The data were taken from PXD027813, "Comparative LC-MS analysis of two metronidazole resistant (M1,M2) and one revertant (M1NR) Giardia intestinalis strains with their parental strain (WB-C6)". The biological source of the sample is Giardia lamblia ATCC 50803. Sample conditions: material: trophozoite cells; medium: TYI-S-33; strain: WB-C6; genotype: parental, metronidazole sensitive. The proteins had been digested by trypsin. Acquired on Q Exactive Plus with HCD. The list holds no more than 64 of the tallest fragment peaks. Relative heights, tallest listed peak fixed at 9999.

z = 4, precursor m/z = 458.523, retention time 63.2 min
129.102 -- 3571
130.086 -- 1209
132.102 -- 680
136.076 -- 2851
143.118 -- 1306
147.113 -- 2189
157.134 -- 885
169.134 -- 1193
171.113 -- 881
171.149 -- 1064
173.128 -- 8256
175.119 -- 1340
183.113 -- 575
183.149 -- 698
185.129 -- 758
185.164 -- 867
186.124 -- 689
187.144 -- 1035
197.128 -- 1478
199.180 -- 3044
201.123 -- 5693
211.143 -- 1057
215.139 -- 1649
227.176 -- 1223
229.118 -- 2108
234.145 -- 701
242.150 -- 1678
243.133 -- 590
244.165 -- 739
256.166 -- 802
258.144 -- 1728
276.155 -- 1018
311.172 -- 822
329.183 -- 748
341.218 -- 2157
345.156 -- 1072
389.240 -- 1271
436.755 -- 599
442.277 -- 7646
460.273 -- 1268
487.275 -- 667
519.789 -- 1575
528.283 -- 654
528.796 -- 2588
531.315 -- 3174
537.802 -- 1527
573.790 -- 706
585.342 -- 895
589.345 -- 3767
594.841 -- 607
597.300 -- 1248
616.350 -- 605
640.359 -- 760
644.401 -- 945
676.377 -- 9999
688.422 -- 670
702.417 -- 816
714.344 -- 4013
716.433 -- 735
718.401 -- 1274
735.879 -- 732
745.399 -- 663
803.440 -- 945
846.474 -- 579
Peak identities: 129.10 y1-18, 130.09 y1-17, 147.11 y1, 183.15 a2, 211.14 b2, 258.14 y2-18, 276.16 y2, 389.24 y3, 436.76 b8^2, 460.27 y4, 487.28 b9^2, 528.80 b10-18^2, 531.32 y5, 537.80 b10^2, 585.34 b11-18^2, 640.36 y12-17^2, 644.40 y6
Top hit: LPVKPEHATTIIAALEK
Assignment confidence: secure
Other candidates: none found
Modifications: none
Monoisotopic mass: 1830.0615 Da
Explained intensity: 23%
Protein match: Kinase, NEK (GL50803_00102034, A8BJ55)
Protein positions: 40-56
Protein's organism: Giardia intestinalis
Residues whose order the peaks leave open: L1-P2, V3-A8